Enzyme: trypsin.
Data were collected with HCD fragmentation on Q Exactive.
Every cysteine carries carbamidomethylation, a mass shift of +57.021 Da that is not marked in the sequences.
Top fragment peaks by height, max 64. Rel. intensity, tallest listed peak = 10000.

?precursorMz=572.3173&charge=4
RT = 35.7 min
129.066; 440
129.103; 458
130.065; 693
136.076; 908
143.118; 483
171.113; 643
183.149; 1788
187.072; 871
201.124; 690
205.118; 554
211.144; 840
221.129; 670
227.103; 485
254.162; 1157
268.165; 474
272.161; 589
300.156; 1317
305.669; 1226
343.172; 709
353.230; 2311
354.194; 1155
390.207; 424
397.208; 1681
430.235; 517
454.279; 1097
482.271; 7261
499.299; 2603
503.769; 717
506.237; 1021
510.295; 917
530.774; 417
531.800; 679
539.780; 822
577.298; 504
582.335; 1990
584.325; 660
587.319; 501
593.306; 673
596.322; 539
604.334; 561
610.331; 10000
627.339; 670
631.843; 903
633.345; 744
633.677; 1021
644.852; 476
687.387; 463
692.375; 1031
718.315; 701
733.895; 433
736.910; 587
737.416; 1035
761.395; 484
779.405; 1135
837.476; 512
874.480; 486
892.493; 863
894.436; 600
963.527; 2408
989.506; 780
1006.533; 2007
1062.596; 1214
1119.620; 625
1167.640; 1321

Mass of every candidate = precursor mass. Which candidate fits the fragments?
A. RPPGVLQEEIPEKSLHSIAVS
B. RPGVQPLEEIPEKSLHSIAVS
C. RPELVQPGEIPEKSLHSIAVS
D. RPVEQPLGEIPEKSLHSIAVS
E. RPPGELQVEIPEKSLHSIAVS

It's D: RPVEQPLGEIPEKSLHSIAVS.

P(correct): 0.99
Fragment annotation:
205.12 y(2)+
1167.64 y(11)+
584.33 y(11)++
733.90 y(14)++
254.16 b(2)+
353.23 b(3)+
482.27 b(4)+
610.33 b(5)+
305.67 b(5)++
354.19 b(6)++
1006.53 b(9)+
503.77 b(9)++
1119.62 b(10)+
737.42 b(13)++
837.48 b(15)++
604.33 b(16)+++
633.35 b(17)+++
593.31 b(5)-NH3+
989.51 b(9)-NH3+
454.28 a(4)+
582.34 a(5)+
143.12 LG-CO internal
171.11 LG internal
183.15 PL-CO internal
187.07 GE internal
201.12 SL internal
211.14 PL internal
227.10 PE internal
268.17 PLG internal
272.16 SIA internal
300.16 LGE internal
397.21 PLGE internal
510.30 PLGEI internal
692.38 PEKSLH internal
633.68 b(17)+++ isotope